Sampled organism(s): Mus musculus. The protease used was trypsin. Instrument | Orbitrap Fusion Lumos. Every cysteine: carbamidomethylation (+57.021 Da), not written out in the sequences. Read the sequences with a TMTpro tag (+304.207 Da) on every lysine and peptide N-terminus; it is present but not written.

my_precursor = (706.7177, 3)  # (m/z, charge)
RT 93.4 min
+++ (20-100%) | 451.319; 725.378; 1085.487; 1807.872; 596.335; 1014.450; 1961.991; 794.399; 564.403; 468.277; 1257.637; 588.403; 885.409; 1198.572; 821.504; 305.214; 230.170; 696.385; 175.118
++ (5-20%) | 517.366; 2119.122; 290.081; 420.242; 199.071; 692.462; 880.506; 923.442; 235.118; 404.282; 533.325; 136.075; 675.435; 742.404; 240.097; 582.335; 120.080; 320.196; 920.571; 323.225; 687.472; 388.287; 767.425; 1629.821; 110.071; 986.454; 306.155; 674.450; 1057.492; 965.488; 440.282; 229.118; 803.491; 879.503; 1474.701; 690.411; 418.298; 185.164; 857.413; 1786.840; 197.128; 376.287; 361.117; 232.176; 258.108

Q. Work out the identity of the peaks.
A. 451.319 [y1], 564.403 [y2], 692.462 [y3], 821.504 [y4], 920.571 [y5], 468.277 [b1], 596.335 [b2], 725.378 [b3], 885.409 [b4], 1014.450 [b5], 1085.487 [b6], 1198.572 [b7], 674.450 [y3-H2O], 675.435 [y3-NH3], 803.491 [y4-H2O], 440.282 [a1], 857.413 [a4], 986.454 [a5], 1057.492 [a6], 229.118 [internal VE], 240.097 [internal QE-H2O], 258.108 [internal QE], 290.081 [internal EC], 361.117 [internal CEA], 136.075 [immonium Y], 305.214 [tag ion]

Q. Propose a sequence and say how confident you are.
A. YQECEALVEQLK
Probability correct: 99%

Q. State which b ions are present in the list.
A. b1, b2, b3, b4, b5, b6 and b7.

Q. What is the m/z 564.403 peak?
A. The peak at m/z 564.403 comes from y2, that is, the last 2 residues (LK), charge 1+.

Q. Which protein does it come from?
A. Isoform 2 of Inhibitor of nuclear factor kappa-B kinase-interacting protein (Ikbip, Q9DBZ1-2), residues 97 to 108.